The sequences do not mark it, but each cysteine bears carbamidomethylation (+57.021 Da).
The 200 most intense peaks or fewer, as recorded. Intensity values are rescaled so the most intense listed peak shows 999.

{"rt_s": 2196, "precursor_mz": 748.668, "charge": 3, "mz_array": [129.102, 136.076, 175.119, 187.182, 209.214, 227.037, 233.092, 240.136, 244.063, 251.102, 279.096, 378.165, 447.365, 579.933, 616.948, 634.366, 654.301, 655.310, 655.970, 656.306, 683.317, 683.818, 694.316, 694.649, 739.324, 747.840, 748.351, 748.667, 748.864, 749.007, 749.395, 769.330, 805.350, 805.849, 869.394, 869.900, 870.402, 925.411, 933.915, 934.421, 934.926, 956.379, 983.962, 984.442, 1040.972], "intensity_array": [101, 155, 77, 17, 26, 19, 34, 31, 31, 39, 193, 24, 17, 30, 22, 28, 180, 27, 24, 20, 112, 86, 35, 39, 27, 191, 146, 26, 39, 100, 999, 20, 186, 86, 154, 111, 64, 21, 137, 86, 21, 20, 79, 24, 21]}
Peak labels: 175.119 y1 | 654.301 y5 | 769.330 y6 | 683.317 y11++ | 805.350 y13++ | 869.394 y14++ | 933.915 y15++ | 655.970 y16+++ | 1040.972 y17++ | 694.316 y17+++ | 279.096 b2 | 378.165 b3 | 739.324 y12-NH3++ | 925.411 y15-NH3++ | 251.102 a2 | 748.667 parent+++ | 136.076 immonium Y | 655.310 y5 isotope | 656.306 y16+++ isotope | 683.818 y11++ isotope | 694.649 y17+++ isotope | 805.849 y13++ isotope | 869.900 y14++ isotope | 870.402 y14++ 2nd isotope | 934.421 y15++ isotope | 934.926 y15++ 2nd isotope
Assignment: YDVEKDEPVRDEN(+0.98)GYCVR, almost certain
PTMs: deamidation on N13; Elemental formula: C94H142N26O36S; Calculated mass: 2242.9801 Da; Cleavages seen: 9 of 17; Species: Homo sapiens; Measured neutral mass: 2242.982 Da; Residues the ladder does not order: D6-E7, P8-E12, G14-V17

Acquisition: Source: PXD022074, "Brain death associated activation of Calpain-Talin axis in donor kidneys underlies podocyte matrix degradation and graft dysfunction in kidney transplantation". Organism of origin: Homo sapiens. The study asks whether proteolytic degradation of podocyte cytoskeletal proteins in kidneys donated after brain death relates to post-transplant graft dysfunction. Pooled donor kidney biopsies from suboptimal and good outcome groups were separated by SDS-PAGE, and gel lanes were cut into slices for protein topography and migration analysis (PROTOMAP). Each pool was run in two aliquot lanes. The sample: run type: fraction series; material: kidney cortex biopsy, pooled; fraction: gel slice 11. Proteins were subjected to digestion with trypsin. MS used: Q Exactive HF.